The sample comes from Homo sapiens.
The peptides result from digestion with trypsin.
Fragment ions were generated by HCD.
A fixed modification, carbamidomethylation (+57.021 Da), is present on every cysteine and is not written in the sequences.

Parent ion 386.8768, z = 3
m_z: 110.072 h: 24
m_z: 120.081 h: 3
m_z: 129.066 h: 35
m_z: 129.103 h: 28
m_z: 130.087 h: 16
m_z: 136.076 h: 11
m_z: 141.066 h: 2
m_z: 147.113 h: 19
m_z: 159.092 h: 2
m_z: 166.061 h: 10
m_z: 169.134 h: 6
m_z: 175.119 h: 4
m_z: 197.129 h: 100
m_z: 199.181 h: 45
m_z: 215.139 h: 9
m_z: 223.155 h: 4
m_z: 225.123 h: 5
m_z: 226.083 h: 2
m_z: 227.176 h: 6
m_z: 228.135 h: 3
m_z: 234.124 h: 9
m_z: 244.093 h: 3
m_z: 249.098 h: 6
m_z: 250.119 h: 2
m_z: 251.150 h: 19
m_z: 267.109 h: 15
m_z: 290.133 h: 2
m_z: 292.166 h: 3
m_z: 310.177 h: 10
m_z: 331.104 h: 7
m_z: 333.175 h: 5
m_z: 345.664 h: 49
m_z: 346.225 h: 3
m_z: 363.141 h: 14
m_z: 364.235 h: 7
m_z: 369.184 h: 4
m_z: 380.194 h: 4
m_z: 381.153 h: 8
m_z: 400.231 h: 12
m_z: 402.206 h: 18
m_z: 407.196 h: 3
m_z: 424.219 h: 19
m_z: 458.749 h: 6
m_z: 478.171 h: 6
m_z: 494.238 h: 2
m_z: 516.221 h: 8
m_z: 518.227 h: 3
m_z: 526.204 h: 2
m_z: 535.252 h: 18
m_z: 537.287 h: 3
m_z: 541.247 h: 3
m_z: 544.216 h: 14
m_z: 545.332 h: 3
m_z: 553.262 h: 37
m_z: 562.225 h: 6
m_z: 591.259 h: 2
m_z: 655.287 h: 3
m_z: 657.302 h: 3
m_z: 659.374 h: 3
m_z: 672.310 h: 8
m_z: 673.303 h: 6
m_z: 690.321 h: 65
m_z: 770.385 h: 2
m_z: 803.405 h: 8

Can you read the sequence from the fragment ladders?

Converting the precursor at m/z 386.8768 (3+) to neutral mass gives 1157.609 Da.

y series, C-terminal end first, starting from the mass of water plus a proton (19.018):
y1 147.113: +128.095 = K
y2 310.177: +163.064 = Y
y3 424.219: +114.042 = N
y4 553.262: +129.043 = maybe E
y5 690.321: +137.059 = H
y6 803.405: +113.084 = L/I
Gap from the last y ion to MH+: 355.21 = an open gap

That gives {355.21}LH{129.043}NYK; these steps do not settle the rest. L is written for L/I.

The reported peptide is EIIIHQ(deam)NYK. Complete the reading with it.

EII accounts for the 355.21 gap (calc. 355.211).
Q(deam) accounts for the 129.043 gap (calc. 129.043).
Total: 1157.608 Da calculated, 1157.609 Da from the precursor.

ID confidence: high, 98%
Peaks accounted for: {"110.07": "Imm-H", "129.10": "y1-H2O", "130.09": "y1-NH3", "136.08": "Imm-Y", "147.11": "y1", "215.14": "a2", "225.12": "b2-H2O", "292.17": "y2-H2O", "310.18": "y2", "345.66": "y5^2", "364.24": "internal IIH", "380.19": "internal IHQ(deam)", "381.15": "internal HQ(deam)N", "402.21": "y6^2", "407.20": "y3-NH3", "424.22": "y3", "458.75": "y7^2", "494.24": "internal IHQ(deam)N", "535.25": "y4-H2O", "544.22": "internal HQ(deam)NY", "553.26": "y4", "690.32": "y5", "803.41": "y6"}